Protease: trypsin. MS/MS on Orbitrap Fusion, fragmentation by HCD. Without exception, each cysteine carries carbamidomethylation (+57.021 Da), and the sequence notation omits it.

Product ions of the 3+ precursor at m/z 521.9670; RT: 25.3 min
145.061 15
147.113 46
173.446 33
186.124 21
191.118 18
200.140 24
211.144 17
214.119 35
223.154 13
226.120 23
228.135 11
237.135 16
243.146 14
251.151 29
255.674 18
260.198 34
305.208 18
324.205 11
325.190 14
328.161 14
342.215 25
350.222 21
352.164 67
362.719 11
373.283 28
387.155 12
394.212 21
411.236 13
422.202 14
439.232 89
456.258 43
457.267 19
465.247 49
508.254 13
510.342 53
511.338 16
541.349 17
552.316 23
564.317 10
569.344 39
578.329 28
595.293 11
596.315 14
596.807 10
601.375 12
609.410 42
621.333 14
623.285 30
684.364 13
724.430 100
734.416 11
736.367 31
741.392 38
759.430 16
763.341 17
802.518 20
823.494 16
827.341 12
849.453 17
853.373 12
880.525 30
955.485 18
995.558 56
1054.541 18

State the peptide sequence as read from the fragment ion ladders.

The uncharged mass of the precursor at m/z 521.9670 (3+) is 1562.879 Da.

y-ion series, C-terminus onward, starting at 19.018 (water plus a proton):
y1 147.113: +128.095 = K
y2 260.198: +113.085 = L/I
y3 373.283: +113.085 = L/I
y4 510.342: +137.059 = H
y5 609.410: +99.068 = V
y6 724.430: +115.020 = D
y7 823.494: +99.064 = V
y8 880.525: +57.031 = G
y9 995.558: +115.033 = D
MH+ minus the last y ion: 568.33 = unidentified residues

b series (read from the N-terminus; start 1.007, a proton):
b2 243.146: +242.139 = a gap consistent with E + L/I, or K + N
b3 342.215: +99.069 = V
b4 456.258: +114.043 = N
b5 569.344: +113.086 = L/I
b6 684.364: +115.020 = D
b7 741.392: +57.028 = G
b9 955.485: +214.093 = a gap consistent with D + V
b10 1054.541: +99.056 = V

Partial sequence: [242.139 Da]VNLDGVDVHLLK. Each L may be isoleucine.

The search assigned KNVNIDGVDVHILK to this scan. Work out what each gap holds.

Gap 242.139 -> KN (242.138)
Peptide mass: 1562.878 Da (calculated).

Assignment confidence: 99%
Assigned peaks: 147.113 -> y1 | 186.124 -> internal NV-CO | 200.140 -> internal NI-CO | 214.119 -> internal NV | 223.154 -> internal HI-CO | 226.120 -> b2-NH3 | 228.135 -> internal NI | 237.135 -> internal VH | 243.146 -> b2 | 251.151 -> internal HI | 255.674 -> y4++ | 260.198 -> y2 | 305.208 -> y5++ | 324.205 -> b3-H2O | 325.190 -> b3-NH3 | 328.161 -> internal NVN | 342.215 -> b3 | 350.222 -> internal VHI | 352.164 -> internal DVH | 362.719 -> y6++ | 373.283 -> y3 | 387.155 -> internal DGVD | 439.232 -> b4-NH3 | 456.258 -> b4 | 465.247 -> internal DVHI | 510.342 -> y4 | 541.349 -> a5 | 552.316 -> b5-NH3 | 569.344 -> b5 | 596.315 -> b11++ | 609.410 -> y5 | 684.364 -> b6 | 724.430 -> y6 | 741.392 -> b7 | 823.494 -> y7 | 880.525 -> y8 | 955.485 -> b9 | 995.558 -> y9 | 1054.541 -> b10